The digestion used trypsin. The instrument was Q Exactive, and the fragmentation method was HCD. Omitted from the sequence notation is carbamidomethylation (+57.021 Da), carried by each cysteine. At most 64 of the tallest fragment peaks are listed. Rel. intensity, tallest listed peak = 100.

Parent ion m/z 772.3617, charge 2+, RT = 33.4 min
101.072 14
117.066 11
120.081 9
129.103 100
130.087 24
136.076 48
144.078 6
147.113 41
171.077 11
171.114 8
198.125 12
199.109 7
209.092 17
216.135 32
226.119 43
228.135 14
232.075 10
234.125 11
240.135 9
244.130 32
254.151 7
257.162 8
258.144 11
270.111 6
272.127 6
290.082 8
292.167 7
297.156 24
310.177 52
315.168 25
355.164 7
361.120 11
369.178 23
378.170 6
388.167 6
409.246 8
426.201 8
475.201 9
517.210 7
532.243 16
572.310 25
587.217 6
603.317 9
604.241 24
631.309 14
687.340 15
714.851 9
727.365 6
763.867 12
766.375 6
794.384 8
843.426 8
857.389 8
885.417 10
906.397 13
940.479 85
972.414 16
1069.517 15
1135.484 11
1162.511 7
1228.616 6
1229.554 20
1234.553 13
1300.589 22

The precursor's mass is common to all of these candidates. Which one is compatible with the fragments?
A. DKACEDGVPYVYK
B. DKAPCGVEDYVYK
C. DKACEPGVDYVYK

DKACEPGVDYVYK, choice C. For the b and y ions, the match counts are 16 for A, 14 for B and 19 for C.

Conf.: almost certain
Fragment assignments:
129.103 → y1-H2O
130.087 → y1-NH3
136.076 → immonium Y
147.113 → y1
216.135 → a2
226.119 → b2-H2O
232.075 → internal-AC
244.130 → b2
254.151 → internal-PGV
272.127 → internal-GVD
290.082 → internal-CE
292.167 → y2-H2O
297.156 → b3-H2O
310.177 → y2
315.168 → b3
361.120 → internal-ACE
369.178 → internal-PGVD
378.170 → internal-VDY
409.246 → y3
426.201 → internal-YVY
475.201 → b4
532.243 → internal-PGVDY
572.310 → y4
587.217 → b5-NH3
604.241 → b5
631.309 → internal-PGVDYV
687.340 → y5
714.851 → y12++
843.426 → y7
857.389 → b8
940.479 → y8
972.414 → b9
1069.517 → y9
1135.484 → b10
1229.554 → y10
1234.553 → b11
1300.589 → y11